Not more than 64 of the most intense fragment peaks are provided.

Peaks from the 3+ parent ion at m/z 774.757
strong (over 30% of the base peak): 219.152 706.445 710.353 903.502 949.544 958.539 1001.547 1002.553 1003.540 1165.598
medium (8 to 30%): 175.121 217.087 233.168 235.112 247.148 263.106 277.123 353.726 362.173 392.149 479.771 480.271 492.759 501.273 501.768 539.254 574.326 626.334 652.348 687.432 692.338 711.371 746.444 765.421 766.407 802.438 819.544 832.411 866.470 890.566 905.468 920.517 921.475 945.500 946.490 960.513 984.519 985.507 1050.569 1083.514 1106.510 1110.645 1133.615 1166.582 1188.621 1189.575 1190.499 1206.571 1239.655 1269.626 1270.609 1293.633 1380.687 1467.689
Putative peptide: DGVTHTVPIYEGYALPHAILR, probability 80%
Peak annotations:
175.121 → y1 +R
706.445 → y6
353.726 → y6(2+)
890.566 → y8 +AL
1110.645 → y10 +GY
710.353 → b7
1269.626 → b12
692.338 → b7-H2O

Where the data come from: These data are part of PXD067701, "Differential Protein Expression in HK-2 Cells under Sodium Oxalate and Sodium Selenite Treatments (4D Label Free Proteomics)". Taxonomy: Homo sapiens. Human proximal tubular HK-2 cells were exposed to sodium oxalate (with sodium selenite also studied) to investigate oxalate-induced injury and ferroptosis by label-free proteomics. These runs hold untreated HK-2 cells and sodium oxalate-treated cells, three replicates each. Conditions of this sample: strain: HK-2; material: cells. Enzyme: trypsin. The peptide ions were fragmented by HCD; the mass spectrometer was Q Exactive.